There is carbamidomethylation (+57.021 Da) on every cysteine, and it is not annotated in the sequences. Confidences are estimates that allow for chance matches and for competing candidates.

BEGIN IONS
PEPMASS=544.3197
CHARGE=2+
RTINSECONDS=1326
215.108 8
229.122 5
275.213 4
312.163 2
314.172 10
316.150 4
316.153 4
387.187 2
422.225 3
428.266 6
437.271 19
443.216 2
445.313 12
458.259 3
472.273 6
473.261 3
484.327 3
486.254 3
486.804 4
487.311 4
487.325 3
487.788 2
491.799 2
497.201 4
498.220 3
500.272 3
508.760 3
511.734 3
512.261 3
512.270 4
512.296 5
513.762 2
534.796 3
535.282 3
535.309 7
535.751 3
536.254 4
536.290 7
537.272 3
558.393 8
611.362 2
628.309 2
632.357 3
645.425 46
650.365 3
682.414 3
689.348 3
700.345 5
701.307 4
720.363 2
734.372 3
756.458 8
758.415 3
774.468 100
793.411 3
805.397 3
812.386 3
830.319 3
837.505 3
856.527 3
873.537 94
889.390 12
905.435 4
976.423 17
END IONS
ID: DVVESIGIKK
Confidence in the match: high, 99%
Lower-ranked matches: none found
PTMs: none
Mass error: -3.3 ppm
Matched intensity: 65%
Bonds covered: 7 of 9
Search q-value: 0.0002
Protein match: tRNA modification GTPase MnmE (mnmE, A0ABY0M1H9)
Residues: 309-318
Annotation: 445.31 (y4), 558.39 (y5), 645.43 (y6), 774.47 (y7), 873.54 (y8), 437.27 (y8^2), 486.80 (y9^2), 314.17 (b3), 443.22 (b4), 700.35 (b7), 756.46 (y7-H2O), 428.27 (y8-H2O^2), 535.31 (p-H2O^2), 316.15 (internal VES), 387.19 (internal ESIG), 487.31 (y9^2+i)

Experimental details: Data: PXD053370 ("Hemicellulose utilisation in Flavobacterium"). Species sampled: Flavobacterium sp. F52. Sample details: material: whole cells; medium: minimal A medium with glucose. Proteins were subjected to digestion with trypsin. Acquisition was done on Orbitrap Fusion.